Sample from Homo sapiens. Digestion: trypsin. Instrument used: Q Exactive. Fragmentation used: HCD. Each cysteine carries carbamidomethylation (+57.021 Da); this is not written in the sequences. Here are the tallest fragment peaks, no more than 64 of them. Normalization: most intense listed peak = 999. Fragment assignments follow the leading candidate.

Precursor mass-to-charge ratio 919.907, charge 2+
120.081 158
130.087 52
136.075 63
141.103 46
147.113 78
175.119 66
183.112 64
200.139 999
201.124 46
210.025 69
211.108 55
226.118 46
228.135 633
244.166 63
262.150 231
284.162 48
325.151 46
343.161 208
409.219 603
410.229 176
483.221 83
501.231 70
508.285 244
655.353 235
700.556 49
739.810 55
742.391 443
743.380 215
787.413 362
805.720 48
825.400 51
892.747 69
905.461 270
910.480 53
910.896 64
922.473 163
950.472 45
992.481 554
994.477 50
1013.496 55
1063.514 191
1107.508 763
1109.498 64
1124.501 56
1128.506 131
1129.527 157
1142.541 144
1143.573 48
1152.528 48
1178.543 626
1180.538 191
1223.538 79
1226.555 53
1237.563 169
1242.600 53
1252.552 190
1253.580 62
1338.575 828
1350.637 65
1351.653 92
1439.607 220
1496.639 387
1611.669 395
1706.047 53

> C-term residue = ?
The residue is arginine (R).

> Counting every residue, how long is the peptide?
Its length is 16 residues.

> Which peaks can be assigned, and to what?
a2: 200.14
y11: 1338.58
y9: 1107.51
b2: 228.14
y10: 1178.54
y3: 409.22
y8: 992.48
y6: 742.39
y14: 1611.67
y13: 1496.64
y7: 905.46
y4: 508.29
y5: 655.35
y2: 262.15
y12: 1439.61
b3: 343.16
F immonium: 120.08
b5-H2O: 483.22
b5: 501.23
y1: 175.12
precursor-H2O^2: 910.90
Y immonium: 136.08
b2-NH3: 211.11
y13-H2O^2: 739.81
b3-H2O: 325.15

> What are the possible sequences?
- NLDGTCADSYSFVFSR [0.99]

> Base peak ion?
You are looking at a2 at m/z 200.139, which corresponds to the first 2 residues (NL), charge 1+, minus CO.